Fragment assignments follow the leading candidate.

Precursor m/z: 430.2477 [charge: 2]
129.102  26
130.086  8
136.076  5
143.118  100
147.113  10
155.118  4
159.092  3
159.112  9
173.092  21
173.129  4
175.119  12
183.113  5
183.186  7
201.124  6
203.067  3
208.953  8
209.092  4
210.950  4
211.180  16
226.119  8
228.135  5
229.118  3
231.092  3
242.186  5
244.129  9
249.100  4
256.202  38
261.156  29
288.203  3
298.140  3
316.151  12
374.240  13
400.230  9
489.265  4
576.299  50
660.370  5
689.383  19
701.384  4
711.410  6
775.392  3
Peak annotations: 129.102 y1-H2O | 130.086 y1-NH3 | 143.118 a1 | 147.113 y1 | 173.129 internal-IS-CO | 183.113 internal-IS-H2O | 201.124 internal-IS | 203.067 internal-SD | 228.135 internal-IN | 229.118 internal-DI | 244.129 y2-NH3 | 256.202 a2 | 261.156 y2 | 298.140 internal-ISD-H2O | 316.151 internal-ISD | 374.240 y3 | 489.265 y4 | 576.299 y5 | 689.383 y6
First choice: (+57.02)-LISDINK
Reliability: highly likely, 90%
Other candidates: -
PTMs: carbamidomethylation on the N-terminus
Chemical formula: C37H66N10O13
Calculated monoisotopic mass: 858.4811 Da
Cleavages seen: 6 of 6
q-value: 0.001
Residues the ladder does not order: none

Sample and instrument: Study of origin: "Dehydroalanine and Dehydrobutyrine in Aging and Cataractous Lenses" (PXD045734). The specimen is from Homo sapiens. Experimental condition: material: lens fiber cells; extract: urea-insoluble fraction. The protein sample was treated with trypsin for digestion. Run on Q Exactive, fragmented with HCD.